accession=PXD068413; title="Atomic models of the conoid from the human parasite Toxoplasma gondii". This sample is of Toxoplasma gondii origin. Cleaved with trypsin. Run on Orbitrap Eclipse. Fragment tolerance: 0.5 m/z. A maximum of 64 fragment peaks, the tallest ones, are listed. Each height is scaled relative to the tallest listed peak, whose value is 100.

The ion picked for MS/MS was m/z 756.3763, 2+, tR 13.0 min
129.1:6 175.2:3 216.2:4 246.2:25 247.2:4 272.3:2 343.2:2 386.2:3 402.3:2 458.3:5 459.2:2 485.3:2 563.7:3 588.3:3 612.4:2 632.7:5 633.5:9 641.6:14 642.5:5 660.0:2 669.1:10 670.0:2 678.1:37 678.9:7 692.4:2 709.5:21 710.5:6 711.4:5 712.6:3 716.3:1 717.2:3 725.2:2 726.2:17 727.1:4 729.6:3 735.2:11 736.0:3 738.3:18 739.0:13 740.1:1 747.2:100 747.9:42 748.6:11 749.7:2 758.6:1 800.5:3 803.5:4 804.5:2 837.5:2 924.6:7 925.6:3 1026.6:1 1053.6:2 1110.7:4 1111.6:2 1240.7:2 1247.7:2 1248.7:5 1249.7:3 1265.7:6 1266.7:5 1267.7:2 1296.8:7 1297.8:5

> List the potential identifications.
* SKGEGESQPPTAAPR - 99%

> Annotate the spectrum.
{"175.2": "y1", "216.2": "b2", "272.3": "y2", "343.2": "y3", "402.3": "b4", "588.3": "b6", "612.4": "y6", "692.4": "y7-NH3", "709.5": "y7", "710.5": "y7 M+1", "747.2": "prec-H2O++", "803.5": "b8", "804.5": "b8 M+1", "837.5": "y8", "924.6": "y9", "925.6": "y9 M+1", "1053.6": "y10", "1110.7": "y11", "1111.6": "y11 M+1", "1240.7": "b13", "1296.8": "y13", "1297.8": "y13 M+1"}

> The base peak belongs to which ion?
m/z 747.2, ion prec-H2O++, the whole peptide after loss of water.

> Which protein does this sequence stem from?
Rhoptry neck protein RON4 (TGRH88_073840, A0A7J6K3N7), residues 122 to 136.

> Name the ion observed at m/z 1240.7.
For m/z 1240.7, the assignment is b13: the first 13 residues (SKGEGESQPPTAA), charge 1+.